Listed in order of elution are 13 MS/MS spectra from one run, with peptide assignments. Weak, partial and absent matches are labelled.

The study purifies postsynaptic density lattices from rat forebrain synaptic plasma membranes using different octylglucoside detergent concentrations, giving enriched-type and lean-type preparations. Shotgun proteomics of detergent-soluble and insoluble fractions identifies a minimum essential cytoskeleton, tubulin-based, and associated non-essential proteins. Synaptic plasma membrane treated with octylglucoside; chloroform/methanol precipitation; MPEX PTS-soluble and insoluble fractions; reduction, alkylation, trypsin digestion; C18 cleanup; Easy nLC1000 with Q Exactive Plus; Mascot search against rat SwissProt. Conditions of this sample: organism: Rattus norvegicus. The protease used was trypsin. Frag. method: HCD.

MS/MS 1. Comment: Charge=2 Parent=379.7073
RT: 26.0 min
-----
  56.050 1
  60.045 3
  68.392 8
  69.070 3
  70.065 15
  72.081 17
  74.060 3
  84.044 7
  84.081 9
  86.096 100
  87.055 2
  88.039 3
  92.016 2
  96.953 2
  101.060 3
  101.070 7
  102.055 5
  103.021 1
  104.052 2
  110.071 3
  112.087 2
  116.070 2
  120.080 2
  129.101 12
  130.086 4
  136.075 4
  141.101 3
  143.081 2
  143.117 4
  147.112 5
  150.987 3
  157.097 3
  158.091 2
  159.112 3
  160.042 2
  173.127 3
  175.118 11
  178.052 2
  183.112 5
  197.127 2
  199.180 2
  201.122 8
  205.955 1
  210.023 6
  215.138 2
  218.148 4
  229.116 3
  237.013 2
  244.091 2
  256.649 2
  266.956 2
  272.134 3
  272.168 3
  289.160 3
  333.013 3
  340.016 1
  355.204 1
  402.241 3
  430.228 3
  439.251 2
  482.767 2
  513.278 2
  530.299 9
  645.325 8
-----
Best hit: LDGALNR
Probability: 45%
Not ruled out: LDGAINR (45%)
These differ only by I and L, which have the same mass.
Ion assignments (first sequence): 86.096 imm L/I, 87.055 imm N, 88.039 imm D, 112.087 imm R-NH3, 158.091 y1-NH3, 175.118 y1, 201.122 a2, 229.116 b2, 244.091 internal DGA, 272.134 y2-NH3, 289.160 y2, 402.241 y3, 513.278 y5-NH3, 530.299 y5, 645.325 y6

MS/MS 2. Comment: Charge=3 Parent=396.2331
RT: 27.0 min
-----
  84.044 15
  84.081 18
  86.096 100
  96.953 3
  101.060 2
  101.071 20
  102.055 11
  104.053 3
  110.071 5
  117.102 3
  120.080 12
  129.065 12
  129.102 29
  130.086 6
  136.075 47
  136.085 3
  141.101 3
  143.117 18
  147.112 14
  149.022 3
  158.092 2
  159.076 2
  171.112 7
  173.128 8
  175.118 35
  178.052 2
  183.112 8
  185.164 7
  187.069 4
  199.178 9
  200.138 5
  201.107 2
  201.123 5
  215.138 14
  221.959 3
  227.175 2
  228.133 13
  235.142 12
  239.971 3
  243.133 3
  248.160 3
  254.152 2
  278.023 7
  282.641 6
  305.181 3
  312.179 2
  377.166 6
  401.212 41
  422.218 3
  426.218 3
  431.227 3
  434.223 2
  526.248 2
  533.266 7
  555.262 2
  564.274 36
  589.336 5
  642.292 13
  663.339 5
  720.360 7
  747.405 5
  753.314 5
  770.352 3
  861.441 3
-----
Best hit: ILVNSASAQKR
Probability: 95%
Ion assignments: 84.044 imm Q-NH3, 84.081 imm K-NH3, 86.096 imm L/I, 101.071 imm Q, 158.092 y1-NH3, 175.118 y1, 199.178 a2, 227.175 b2, 422.218 y8-H2O(2+), 431.227 y8(2+), 589.336 y5, 747.405 y7, 861.441 y8

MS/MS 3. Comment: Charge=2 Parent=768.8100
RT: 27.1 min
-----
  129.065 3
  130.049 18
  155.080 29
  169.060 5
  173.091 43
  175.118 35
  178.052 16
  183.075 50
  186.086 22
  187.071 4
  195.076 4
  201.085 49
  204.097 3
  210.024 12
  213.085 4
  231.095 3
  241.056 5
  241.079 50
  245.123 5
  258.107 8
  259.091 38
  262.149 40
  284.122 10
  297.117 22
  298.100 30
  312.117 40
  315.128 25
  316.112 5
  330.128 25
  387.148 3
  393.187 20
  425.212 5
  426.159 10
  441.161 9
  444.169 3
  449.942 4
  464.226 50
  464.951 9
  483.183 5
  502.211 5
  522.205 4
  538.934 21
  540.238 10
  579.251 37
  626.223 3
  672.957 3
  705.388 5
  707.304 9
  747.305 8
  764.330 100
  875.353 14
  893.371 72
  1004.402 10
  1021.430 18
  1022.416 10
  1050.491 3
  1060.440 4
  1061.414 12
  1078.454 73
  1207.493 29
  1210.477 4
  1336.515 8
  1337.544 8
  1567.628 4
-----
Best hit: EAEEGQEGQDAMSR
Probability: 99%
Ion assignments: 169.060 internal EG-H2O, 173.091 a2, 175.118 y1, 183.075 b2-H2O, 186.086 internal GQ, 187.071 internal EG, 201.085 b2, 231.095 internal EE-CO, 241.079 internal EE-H2O, 245.123 y2-NH3, 258.107 internal QE, 259.091 internal EE, 262.149 y2, 297.117 internal EGQ-H2O, 298.100 internal EEG-H2O, 312.117 b3-H2O, 315.128 internal EGQ, 316.112 internal EEG, 330.128 b3, 387.148 internal AEEG, 393.187 y3, 441.161 b4-H2O, 444.169 internal EEGQ, 464.226 y4, 502.211 y9-H2O(2+), 579.251 y5, 707.304 y6, 747.305 y7-NH3, 764.330 y7, 893.371 y8, 1004.402 y9-NH3, 1021.430 y9, 1060.440 y10-H2O, 1078.454 y10, 1207.493 y11

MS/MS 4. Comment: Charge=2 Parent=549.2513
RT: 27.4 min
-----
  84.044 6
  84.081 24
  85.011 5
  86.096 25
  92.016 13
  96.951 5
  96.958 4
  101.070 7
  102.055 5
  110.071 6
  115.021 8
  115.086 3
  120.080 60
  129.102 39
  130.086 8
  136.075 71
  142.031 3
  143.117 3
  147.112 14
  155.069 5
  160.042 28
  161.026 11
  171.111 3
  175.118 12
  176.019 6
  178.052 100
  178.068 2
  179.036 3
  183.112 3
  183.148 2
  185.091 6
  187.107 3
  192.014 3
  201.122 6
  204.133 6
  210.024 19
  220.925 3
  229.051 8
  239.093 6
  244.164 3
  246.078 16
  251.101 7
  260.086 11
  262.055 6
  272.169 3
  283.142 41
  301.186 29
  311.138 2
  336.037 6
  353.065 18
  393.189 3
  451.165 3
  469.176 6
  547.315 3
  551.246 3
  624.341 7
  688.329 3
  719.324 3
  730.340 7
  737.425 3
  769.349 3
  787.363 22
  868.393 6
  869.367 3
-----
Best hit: FYGGGGGGGSPGK
Probability: 90%
Ion assignments: 84.081 imm K-NH3, 120.080 imm F, 129.102 y1-H2O, 130.086 y1-NH3, 136.075 imm Y, 147.112 y1, 187.107 y2-NH3, 204.133 y2, 283.142 a2, 301.186 y3, 311.138 b2, 730.340 y10, 769.349 y11-H2O, 787.363 y11

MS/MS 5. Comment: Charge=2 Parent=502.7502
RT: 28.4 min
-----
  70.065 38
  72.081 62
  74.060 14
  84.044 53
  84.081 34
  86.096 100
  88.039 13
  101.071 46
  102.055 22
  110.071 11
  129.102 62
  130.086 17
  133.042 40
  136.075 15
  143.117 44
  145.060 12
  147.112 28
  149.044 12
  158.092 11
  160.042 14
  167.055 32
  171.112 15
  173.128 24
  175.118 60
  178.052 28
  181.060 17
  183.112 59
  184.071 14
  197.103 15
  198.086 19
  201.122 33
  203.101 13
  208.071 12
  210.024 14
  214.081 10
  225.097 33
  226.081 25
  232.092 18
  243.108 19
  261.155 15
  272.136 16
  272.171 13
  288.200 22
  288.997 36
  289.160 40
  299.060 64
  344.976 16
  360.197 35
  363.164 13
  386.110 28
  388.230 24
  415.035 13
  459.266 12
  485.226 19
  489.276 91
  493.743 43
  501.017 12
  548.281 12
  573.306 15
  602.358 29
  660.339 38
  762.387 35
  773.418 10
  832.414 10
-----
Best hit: QNC(cam)LTVNR
Probability: 99%
Ion assignments: 72.081 imm V, 74.060 imm T, 84.044 imm Q-NH3, 86.096 imm L/I, 101.071 a1, 133.042 imm C(cam), 158.092 y1-NH3, 175.118 y1, 225.097 b2-H2O, 226.081 b2-NH3, 243.108 b2, 272.136 y2-NH3, 289.160 y2, 386.110 b3-NH3, 388.230 y3, 489.276 y4, 493.743 prec-H2O(2+), 602.358 y5, 762.387 y6
Likely also present: SGSLSNVAGGR (2+), giving 145.060 b2, 232.092 b3, 360.197 y4, 459.266 y5, 573.306 y6, 660.339 y7, 773.418 y8

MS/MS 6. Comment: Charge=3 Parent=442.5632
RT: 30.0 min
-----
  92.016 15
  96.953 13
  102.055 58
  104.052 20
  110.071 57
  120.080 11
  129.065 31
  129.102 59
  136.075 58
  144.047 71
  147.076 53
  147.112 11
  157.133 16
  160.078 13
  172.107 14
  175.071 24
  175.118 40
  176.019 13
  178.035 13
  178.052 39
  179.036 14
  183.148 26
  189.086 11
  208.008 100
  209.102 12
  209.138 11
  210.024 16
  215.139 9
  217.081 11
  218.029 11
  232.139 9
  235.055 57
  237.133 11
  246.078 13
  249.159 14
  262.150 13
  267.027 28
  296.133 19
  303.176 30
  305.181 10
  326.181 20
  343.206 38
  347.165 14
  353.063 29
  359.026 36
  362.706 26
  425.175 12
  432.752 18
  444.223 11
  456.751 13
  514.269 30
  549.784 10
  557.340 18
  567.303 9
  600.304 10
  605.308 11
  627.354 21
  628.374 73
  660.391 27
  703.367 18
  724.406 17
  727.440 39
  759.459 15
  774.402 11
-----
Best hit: SSESAHVATLPAR
Probability: 99%
Ion assignments: 102.055 imm E, 110.071 imm H, 147.076 a2, 172.107 y3(2+), 175.071 b2, 175.118 y1, 296.133 internal SAH, 326.181 y3-NH3, 343.206 y3, 425.175 internal ESAH, 432.752 y8(2+), 557.340 y5, 567.303 y11-H2O(2+), 628.374 y6, 727.440 y7

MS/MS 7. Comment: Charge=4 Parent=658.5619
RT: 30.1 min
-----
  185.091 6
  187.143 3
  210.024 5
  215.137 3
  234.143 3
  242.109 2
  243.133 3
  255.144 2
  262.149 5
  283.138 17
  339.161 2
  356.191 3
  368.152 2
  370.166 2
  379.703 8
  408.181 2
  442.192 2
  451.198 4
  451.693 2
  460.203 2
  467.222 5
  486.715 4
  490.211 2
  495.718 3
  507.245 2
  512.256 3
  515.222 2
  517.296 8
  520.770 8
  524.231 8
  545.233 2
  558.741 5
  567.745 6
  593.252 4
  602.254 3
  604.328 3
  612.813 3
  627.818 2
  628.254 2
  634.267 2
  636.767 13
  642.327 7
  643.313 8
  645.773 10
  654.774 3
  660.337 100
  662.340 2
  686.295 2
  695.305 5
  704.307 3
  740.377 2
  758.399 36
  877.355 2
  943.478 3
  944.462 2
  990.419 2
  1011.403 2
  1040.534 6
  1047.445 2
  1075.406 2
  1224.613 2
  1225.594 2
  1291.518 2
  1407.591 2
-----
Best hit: GSHAHSGPTSAGSSSVPSPGQPGSPSVSK
Probability: 99%
Ion assignments: 185.091 internal PS, 234.143 y2, 242.109 internal SGP, 283.138 internal PGQ, 339.161 internal PSPG, 379.703 y8(2+), 451.198 b10-H2O(2+), 460.203 b10(2+), 467.222 internal PSPGQ, 486.715 b11-H2O(2+), 490.211 b5, 495.718 b11(2+), 512.256 y11-NH3(2+), 515.222 b12-H2O(2+), 517.296 y5, 520.770 y11(2+), 524.231 b12(2+), 558.741 b13-H2O(2+), 567.745 b13(2+), 602.254 b14-H2O(2+), 604.328 y6, 612.813 y13(2+), 634.267 b7, 645.773 b15-H2O(2+), 654.774 b15(2+), 662.340 y14(2+), 695.305 b16-H2O(2+), 704.307 b16(2+), 740.377 y16-H2O(2+), 758.399 y8, 943.478 y10, 990.419 b11, 1040.534 y11, 1047.445 b12, 1224.613 y13, 1407.591 b16

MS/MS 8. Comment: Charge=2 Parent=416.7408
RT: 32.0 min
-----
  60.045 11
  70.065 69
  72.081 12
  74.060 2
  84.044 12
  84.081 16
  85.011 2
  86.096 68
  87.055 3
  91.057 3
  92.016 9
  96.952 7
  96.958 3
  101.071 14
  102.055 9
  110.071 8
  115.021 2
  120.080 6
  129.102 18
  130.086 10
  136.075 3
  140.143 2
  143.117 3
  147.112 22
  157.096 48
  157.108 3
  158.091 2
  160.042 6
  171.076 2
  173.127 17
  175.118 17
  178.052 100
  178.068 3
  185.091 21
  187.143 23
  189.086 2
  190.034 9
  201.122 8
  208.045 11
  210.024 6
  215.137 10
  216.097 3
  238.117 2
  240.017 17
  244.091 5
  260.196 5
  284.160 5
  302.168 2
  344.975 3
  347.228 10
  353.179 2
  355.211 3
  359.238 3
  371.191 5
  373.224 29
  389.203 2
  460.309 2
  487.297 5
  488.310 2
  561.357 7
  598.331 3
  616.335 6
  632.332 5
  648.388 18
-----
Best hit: SPSTISLK
Probability: 99%
Ion assignments: 60.045 a1, 70.065 imm P, 74.060 imm T, 84.081 imm K-NH3, 86.096 imm L/I, 129.102 y1-H2O, 130.086 y1-NH3, 147.112 y1, 157.096 a2, 171.076 internal ST-H2O, 173.127 internal IS-CO, 185.091 b2, 187.143 internal TI-CO, 189.086 internal ST, 201.122 internal IS, 215.137 internal TI, 260.196 y2, 284.160 internal STI-H2O, 302.168 internal STI, 347.228 y3, 373.224 y7(2+), 389.203 internal STIS, 460.309 y4, 561.357 y5, 648.388 y6

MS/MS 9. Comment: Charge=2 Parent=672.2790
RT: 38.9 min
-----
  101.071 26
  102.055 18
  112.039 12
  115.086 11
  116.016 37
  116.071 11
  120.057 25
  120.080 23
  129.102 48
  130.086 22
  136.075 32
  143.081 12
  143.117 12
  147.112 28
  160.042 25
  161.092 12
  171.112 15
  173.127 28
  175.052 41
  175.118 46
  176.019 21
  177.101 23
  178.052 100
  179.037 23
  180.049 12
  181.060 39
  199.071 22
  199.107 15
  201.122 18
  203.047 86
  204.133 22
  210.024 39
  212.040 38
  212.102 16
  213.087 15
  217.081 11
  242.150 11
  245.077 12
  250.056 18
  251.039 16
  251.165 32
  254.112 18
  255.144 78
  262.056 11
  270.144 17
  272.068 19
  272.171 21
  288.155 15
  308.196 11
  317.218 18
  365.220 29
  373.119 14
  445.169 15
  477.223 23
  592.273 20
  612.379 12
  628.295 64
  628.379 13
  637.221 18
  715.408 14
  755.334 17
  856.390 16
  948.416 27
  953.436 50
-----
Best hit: (ac)-C(cam)STPTYC(cam)DLGK
Probability: 99%
Ion assignments: 129.102 y1-H2O, 130.086 y1-NH3, 136.075 imm Y, 147.112 y1, 175.052 a1, 203.047 b1, 204.133 y2, 272.068 b2-H2O, 317.218 y3, 373.119 b3-H2O, 477.223 y8(2+), 592.273 y5, 637.221 internal PTYC(cam)D, 755.334 y6, 856.390 y7, 953.436 y8

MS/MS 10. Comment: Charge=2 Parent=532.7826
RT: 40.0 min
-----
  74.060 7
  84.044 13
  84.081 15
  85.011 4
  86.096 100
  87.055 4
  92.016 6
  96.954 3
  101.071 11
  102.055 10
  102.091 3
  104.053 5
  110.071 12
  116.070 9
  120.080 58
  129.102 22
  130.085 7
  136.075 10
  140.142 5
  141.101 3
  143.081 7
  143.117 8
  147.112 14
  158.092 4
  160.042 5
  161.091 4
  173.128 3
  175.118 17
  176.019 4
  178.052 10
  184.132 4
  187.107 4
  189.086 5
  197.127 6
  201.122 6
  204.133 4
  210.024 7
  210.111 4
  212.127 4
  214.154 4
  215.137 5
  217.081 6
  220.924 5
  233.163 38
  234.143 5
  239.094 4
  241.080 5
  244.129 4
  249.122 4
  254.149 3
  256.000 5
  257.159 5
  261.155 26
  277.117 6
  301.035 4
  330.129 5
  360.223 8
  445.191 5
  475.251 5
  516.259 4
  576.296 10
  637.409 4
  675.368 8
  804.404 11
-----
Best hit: LFEVTDVNK
Probability: 99%
Ion assignments: 74.060 imm T, 84.044 imm E-H2O, 84.081 imm K-NH3, 86.096 imm L/I, 87.055 imm N, 102.055 imm E, 120.080 imm F, 129.102 y1-H2O, 130.085 y1-NH3, 147.112 y1, 173.128 internal VT-CO, 189.086 internal TD-CO, 201.122 internal VT, 217.081 internal TD, 233.163 a2, 244.129 y2-NH3, 249.122 internal FE-CO, 261.155 b2, 277.117 internal FE, 360.223 y3, 445.191 internal EVTD, 475.251 y4, 576.296 y5, 675.368 y6, 804.404 b7

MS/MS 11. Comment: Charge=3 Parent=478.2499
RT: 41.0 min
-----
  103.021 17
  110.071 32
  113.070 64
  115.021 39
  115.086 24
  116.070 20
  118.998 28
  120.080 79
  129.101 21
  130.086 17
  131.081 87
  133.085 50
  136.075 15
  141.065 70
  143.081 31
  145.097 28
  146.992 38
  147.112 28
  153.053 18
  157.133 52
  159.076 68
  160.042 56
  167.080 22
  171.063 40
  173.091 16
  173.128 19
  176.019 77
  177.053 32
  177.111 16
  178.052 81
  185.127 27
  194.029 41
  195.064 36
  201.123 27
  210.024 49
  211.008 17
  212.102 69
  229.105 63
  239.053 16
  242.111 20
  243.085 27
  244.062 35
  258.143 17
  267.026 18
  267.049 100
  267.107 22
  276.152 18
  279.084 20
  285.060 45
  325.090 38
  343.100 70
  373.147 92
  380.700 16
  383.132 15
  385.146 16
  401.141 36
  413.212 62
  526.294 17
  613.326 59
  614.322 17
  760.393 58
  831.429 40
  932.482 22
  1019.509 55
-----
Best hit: GTAALSTAFSLHEK
Probability: 99%
Ion assignments: 110.071 imm H, 120.080 imm F, 129.101 y1-H2O, 130.086 y1-NH3, 131.081 a2, 141.065 b2-H2O, 147.112 y1, 159.076 b2, 212.102 b3-H2O, 258.143 y2-H2O, 276.152 y2, 380.700 y6(2+), 413.212 y3, 526.294 y4, 613.326 y5, 760.393 y6, 831.429 y7, 932.482 y8, 1019.509 y9

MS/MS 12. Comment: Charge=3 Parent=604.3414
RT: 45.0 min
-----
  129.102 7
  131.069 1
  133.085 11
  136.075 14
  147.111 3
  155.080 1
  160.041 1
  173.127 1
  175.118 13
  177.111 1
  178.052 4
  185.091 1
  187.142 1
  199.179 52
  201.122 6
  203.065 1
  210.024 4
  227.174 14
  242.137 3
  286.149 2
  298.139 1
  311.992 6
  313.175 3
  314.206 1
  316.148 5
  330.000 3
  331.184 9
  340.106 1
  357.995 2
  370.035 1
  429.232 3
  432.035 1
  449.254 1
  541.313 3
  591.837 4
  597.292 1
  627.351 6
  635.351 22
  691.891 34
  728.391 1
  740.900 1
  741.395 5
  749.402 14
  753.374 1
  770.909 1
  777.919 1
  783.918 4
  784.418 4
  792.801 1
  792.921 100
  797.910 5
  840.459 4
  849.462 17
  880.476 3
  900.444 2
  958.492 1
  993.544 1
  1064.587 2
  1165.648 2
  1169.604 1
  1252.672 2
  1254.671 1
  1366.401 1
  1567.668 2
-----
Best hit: LLSDISTALRNPNIQR
Probability: 99%
Ion assignments: 173.127 internal LS-CO, 175.118 y1, 199.179 a2, 201.122 internal LS, 203.065 internal SD, 227.174 b2, 286.149 y2-NH3, 298.139 internal LSD-H2O, 314.206 b3, 316.148 internal LSD, 429.232 b4, 449.254 y7(2+), 541.313 y9(2+), 591.837 y10(2+), 627.351 y5, 635.351 y11(2+), 691.891 y12(2+), 741.395 y6, 749.402 y13(2+), 783.918 y14-H2O(2+), 784.418 y14-H2O(2+)+i, 792.921 y14(2+), 840.459 y15-H2O(2+), 849.462 y15(2+), 880.476 y7-NH3, 993.544 y8-NH3, 1064.587 y9-NH3, 1252.672 y11-NH3

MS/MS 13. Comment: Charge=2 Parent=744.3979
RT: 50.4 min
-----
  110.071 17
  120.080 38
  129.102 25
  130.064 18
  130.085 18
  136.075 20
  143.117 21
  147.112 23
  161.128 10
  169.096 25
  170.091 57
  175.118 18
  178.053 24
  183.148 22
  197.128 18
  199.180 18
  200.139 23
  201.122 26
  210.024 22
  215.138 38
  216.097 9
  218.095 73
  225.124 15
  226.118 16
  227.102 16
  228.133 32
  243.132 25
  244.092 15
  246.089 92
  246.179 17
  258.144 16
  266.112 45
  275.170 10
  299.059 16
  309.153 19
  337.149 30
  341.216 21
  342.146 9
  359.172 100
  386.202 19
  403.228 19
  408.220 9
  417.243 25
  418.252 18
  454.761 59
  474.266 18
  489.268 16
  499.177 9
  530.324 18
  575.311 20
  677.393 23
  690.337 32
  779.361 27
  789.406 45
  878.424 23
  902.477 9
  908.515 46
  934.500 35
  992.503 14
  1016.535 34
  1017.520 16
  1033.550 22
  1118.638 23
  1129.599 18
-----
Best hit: NMLINIVDTAQQK
Probability: 90%
Ion assignments: 129.102 y1-H2O, 130.085 y1-NH3, 147.112 y1, 218.095 a2, 246.089 b2, 258.144 y2-NH3, 275.170 y2, 341.216 internal LIN, 342.146 b3-NH3, 359.172 b3, 386.202 y3-NH3, 403.228 y3, 474.266 y4, 575.311 y5, 690.337 y6, 789.406 y7, 1016.535 y9